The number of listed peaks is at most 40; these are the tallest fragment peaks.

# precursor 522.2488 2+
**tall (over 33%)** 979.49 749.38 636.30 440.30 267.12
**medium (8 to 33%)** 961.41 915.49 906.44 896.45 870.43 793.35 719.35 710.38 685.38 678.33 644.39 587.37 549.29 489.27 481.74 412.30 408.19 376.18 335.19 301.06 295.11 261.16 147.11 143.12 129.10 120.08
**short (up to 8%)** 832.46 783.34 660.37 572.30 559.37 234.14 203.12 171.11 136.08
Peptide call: M(+15.99)FLM(+15.99)LDNK, 0.99
Elemental formula: C45H74N10O14S2
Precursor error: +0.3 ppm
Explained intensity: 47%
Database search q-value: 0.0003
From protein: Signal transducer and activator of transcription 1 (Stat1, P42225)
Position in protein: 202-209
Order not shown by the fragments: none
Peak assignments:
147.11  y1+
261.16  y2+
376.18  y3+
489.27  y4+
636.30  y5+
749.38  y6+
896.45  y7+
295.11  b2+
408.19  b3+
783.34  b6+
129.10  y1-H2O+
572.30  y5-CH4SO+
685.38  y6-CH4SO+
832.46  y7-CH4SO+
719.35  b6-CH4SO+
267.12  a2+
120.08  Imm-F

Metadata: The specimen is from Mus musculus. Proteins were proteolysed with trypsin. Instrument of acquisition: Orbitrap Fusion Lumos. These are deconvoluted peaks, so an ion of higher charge, the precursor included, can appear at its 1+ m/z.